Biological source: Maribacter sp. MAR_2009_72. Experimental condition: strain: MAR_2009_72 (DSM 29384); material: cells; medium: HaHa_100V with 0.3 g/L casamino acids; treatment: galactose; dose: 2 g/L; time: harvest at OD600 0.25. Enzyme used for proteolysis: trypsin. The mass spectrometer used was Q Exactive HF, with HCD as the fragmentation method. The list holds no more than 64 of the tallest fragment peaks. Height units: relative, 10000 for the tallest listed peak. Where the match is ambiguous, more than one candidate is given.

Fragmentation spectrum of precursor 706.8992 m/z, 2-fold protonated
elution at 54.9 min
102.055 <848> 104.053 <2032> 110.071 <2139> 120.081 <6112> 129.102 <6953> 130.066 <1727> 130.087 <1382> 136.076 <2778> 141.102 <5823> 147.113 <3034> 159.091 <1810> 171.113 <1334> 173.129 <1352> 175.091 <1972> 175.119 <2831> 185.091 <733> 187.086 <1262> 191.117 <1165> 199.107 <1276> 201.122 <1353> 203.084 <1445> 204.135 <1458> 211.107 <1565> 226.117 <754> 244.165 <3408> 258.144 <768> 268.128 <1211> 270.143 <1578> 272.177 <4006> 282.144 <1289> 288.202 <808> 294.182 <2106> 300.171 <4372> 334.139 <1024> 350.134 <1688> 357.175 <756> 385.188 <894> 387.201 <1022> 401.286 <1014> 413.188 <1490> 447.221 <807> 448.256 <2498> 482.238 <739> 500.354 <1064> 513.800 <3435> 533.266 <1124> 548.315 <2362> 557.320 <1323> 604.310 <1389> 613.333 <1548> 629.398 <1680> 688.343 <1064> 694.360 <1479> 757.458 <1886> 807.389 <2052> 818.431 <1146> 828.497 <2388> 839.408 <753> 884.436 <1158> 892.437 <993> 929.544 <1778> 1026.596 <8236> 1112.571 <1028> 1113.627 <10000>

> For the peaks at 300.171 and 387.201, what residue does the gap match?
Peak-to-peak difference 87.030; matches serine (S), residue mass 87.032.

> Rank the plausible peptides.
IWSPTAQEVILR
ID confidence: 99%

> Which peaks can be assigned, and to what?
102.055 -> imm. E | 159.091 -> imm. W | 175.119 -> y(1) | 270.143 -> PTA internal | 272.177 -> a(2) | 288.202 -> y(2) | 300.171 -> b(2) | 357.175 -> QEV internal | 387.201 -> b(3) | 401.286 -> y(3) | 500.354 -> y(4) | 513.800 -> y(9)(2+) | 548.315 -> y(10)-H2O(2+) | 557.320 -> y(10)(2+) | 629.398 -> y(5) | 757.458 -> y(6) | 828.497 -> y(7) | 929.544 -> y(8) | 1026.596 -> y(9) | 1113.627 -> y(10)